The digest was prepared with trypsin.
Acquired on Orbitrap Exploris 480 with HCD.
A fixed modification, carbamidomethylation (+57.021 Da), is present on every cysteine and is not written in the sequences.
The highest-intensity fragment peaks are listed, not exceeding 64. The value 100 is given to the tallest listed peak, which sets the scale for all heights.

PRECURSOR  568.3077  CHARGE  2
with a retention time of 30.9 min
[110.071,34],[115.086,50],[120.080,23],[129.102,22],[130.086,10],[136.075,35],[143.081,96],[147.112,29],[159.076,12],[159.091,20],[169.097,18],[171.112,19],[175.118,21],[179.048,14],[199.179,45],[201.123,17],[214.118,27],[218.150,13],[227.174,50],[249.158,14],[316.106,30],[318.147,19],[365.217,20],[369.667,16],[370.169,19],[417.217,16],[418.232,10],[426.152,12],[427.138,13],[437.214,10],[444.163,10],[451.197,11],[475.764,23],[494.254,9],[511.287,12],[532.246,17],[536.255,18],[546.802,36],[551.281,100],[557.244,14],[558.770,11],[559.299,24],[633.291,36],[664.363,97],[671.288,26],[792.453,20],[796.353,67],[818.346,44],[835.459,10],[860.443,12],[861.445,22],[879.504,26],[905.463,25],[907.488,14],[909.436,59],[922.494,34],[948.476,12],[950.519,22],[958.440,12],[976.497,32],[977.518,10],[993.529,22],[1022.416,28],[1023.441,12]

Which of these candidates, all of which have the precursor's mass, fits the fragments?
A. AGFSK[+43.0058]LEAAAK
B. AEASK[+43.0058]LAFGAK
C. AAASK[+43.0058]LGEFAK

Result: C, AAASK[+43.0058]LGEFAK.

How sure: 0.90
Annotation: 115.086 a2; 120.080 F immonium; 129.102 y1-H2O; 130.086 y1-NH3; 143.081 b2; 147.112 y1; 201.123 y2-NH3; 214.118 b3; 218.150 y2; 365.217 y3; 418.232 y7²⁺; 494.254 y4; 551.281 y5; 559.299 precursor-H2O²⁺; 664.363 y6; 835.459 y7; 905.463 y8-NH3; 922.494 y8; 976.497 y9-NH3; 993.529 y9